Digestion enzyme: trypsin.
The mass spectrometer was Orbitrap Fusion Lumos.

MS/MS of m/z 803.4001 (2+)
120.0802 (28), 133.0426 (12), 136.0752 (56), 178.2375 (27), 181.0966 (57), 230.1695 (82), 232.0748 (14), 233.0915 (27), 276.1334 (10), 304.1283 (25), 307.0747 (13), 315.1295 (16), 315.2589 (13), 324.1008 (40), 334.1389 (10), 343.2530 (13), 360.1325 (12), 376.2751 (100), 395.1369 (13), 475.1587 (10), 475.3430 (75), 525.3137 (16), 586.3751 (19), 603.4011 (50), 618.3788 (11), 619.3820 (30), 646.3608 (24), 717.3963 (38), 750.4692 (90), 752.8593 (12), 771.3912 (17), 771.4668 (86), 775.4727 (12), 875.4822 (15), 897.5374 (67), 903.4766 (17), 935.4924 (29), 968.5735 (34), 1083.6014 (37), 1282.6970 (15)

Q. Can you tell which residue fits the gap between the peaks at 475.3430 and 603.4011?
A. The observed gap, 128.0581, agrees with the residue mass of glutamine (Q), 128.0586.

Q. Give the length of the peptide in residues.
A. A total of 11 residues.

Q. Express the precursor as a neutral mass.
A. Take the m/z, subtract 1.00728, multiply what remains by 2, and you get 1604.786 Da.

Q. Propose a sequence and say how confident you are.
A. {"YC[Carbamidomethyl]AQDAFFQVK[TMT6plex]": "99%"}

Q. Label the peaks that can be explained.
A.
376.2751	y1
750.4692	y4
230.1695	intact tag
475.3430	y2
897.5374	y5
136.0752	imm Y
603.4011	y3
324.1008	b2
1083.6014	y7
968.5735	y6
120.0802	imm F
586.3751	y3-17
315.1295	internal-AQD
1282.6970	y9
232.0748	internal-C[Carbamidomethyl]A
395.1369	b3
360.1325	internal-C[Carbamidomethyl]AQ
133.0426	imm C(cam)
334.1389	internal-DAF
276.1334	internal-FQ
475.1587	internal-C[Carbamidomethyl]AQD

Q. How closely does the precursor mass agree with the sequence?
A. Against the calculated m/z of 803.4003, the error is -0.2 ppm.